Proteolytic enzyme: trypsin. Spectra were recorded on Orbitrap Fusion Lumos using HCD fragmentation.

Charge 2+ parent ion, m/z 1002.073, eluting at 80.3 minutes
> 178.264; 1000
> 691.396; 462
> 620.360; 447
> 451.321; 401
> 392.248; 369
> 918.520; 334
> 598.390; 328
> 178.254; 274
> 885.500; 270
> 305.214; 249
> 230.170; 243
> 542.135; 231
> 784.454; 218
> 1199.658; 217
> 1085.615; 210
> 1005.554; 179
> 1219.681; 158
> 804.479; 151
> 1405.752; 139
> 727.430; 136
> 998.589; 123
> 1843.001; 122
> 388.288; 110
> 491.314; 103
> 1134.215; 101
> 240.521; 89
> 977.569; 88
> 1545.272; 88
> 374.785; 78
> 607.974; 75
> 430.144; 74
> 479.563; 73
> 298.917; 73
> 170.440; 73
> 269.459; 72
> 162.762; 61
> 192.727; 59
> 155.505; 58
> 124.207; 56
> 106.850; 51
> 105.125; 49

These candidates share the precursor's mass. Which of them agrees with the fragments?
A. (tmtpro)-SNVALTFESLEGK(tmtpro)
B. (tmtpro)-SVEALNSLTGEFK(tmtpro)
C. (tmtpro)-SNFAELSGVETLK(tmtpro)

Which one? B, (tmtpro)-SVEALNSLTGEFK(tmtpro).

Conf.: 0.99
Marked peaks:
b4	691.396
b3	620.360
y1	451.321
b1	392.248
b6	918.520
y2	598.390
y5	885.500
tag ion	305.214
y4	784.454
y8	1199.658
y7	1085.615
b7	1005.554
b9	1219.681
b5	804.479
b11	1405.752
y3	727.430
y6	998.589
b2	491.314